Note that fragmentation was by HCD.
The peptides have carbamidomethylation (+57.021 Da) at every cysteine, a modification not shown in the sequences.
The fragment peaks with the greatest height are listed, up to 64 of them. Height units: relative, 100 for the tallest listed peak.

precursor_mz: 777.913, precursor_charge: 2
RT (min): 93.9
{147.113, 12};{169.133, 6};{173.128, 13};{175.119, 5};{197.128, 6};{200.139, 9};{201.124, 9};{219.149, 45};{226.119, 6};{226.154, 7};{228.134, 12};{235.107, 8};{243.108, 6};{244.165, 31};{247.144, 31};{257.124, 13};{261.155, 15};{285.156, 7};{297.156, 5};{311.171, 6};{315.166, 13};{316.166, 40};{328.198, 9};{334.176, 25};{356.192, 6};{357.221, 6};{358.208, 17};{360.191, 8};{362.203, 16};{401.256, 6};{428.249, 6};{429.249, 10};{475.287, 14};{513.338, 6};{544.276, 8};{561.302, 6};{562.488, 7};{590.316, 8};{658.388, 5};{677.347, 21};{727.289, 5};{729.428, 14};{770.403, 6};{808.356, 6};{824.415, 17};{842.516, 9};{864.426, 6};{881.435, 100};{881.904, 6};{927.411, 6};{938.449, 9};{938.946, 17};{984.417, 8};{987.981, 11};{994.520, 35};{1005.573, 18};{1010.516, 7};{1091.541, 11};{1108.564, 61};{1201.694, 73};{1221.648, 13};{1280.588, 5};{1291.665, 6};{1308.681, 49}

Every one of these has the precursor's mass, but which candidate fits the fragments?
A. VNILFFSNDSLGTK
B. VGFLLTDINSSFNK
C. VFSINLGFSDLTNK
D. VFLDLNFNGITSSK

C fits best. Series b and y, matched ions: 1 for A, 2 for B, 15 for C and 3 for D.

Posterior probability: 0.99
Fragment assignments: 881.435 = y(8); 1108.564 = y(10); 1308.681 = y(12); 219.149 = a(2); 316.166 = b(3)-H2O; 994.520 = y(9); 247.144 = b(2); 334.176 = b(3); 677.347 = y(6); 824.415 = y(7); 362.203 = y(3); 261.155 = y(2); 475.287 = y(4); 1221.648 = y(11); 315.166 = SIN internal; 173.128 = SI-CO internal; 147.113 = y(1); 228.134 = IN internal; 1091.541 = y(10)-NH3; 429.249 = b(4)-H2O; 201.124 = SI internal; 200.139 = IN-CO internal; 590.316 = y(5); 544.276 = b(5)-NH3; 235.107 = FS internal; 285.156 = NLG internal; 561.302 = b(5); 428.249 = SINL internal; 297.156 = SIN-H2O internal